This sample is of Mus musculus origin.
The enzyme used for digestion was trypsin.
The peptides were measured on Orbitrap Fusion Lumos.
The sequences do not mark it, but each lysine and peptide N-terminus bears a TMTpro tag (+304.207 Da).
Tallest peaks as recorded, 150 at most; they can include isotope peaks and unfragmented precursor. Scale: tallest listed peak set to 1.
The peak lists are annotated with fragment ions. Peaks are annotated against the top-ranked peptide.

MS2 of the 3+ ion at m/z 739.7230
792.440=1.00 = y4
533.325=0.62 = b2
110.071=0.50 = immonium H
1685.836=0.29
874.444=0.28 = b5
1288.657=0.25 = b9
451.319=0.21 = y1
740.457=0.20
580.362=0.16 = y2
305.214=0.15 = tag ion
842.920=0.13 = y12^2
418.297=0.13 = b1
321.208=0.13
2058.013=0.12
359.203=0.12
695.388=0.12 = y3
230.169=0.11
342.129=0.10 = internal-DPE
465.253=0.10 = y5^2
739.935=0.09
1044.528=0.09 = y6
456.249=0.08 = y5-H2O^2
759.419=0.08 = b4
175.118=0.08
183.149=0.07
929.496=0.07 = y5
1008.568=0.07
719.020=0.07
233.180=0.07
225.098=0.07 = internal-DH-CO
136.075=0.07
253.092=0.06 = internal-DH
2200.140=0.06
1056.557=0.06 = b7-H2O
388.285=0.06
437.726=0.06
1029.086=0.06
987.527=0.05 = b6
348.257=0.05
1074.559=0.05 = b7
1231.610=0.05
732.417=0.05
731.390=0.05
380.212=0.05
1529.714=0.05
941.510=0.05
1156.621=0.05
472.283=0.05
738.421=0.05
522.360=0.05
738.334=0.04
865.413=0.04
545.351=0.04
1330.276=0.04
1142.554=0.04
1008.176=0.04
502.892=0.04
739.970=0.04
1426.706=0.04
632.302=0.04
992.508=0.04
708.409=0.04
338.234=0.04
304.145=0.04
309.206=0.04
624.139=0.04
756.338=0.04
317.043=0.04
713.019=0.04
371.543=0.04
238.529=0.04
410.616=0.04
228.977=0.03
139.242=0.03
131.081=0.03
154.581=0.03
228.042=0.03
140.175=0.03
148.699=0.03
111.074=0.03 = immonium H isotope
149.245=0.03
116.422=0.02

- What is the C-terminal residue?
  Lysine, written K.

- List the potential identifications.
  LDPEDISVDHPDEK
Chance of being right: 0.99
Next best: -

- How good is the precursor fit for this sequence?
  That is an error of +0.6 ppm, since the calculated m/z is 739.7225.

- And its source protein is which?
  Spectrin beta chain, non-erythrocytic 1 (Sptbn1, Q62261), residues 251 to 264.

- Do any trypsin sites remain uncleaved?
  None were missed.